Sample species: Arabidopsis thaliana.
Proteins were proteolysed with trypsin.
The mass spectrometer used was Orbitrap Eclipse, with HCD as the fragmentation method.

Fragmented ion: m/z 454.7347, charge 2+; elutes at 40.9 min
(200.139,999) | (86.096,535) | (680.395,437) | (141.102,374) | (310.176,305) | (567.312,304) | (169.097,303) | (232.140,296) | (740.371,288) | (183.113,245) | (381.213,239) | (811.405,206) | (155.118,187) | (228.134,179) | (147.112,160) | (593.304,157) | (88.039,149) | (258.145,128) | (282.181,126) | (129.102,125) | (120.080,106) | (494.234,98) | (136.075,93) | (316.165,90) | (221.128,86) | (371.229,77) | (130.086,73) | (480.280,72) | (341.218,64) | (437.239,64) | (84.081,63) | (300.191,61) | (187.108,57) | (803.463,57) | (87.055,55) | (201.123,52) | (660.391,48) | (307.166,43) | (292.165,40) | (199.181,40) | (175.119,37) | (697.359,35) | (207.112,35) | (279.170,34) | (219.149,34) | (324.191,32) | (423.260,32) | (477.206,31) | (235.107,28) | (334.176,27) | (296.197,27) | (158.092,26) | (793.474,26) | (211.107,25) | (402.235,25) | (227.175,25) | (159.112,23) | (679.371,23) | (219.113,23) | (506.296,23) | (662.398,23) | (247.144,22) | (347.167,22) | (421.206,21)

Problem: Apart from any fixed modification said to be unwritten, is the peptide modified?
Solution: No, none.

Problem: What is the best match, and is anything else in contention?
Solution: PAFVFDGR
Conf.: 0.99
Lower-ranked matches: -

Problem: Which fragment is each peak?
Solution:
88.039,Imm-D
120.080,Imm-F
141.102,a2
158.092,y1-NH3
169.097,b2
175.119,y1
232.140,y2
316.165,b3
347.167,y3
477.206,y4-NH3
494.234,y4
593.304,y5
740.371,y6
811.405,y7

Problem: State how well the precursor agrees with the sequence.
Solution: The error is -0.4 ppm relative to the theoretical m/z of 454.7349.

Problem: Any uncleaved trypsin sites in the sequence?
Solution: Zero missed sites.

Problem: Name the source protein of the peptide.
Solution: UDP-glucose 6-dehydrogenase 1 (UGD1, Q9FZE1), residues 441 to 448; the same sequence is also encoded elsewhere (other genes: 5).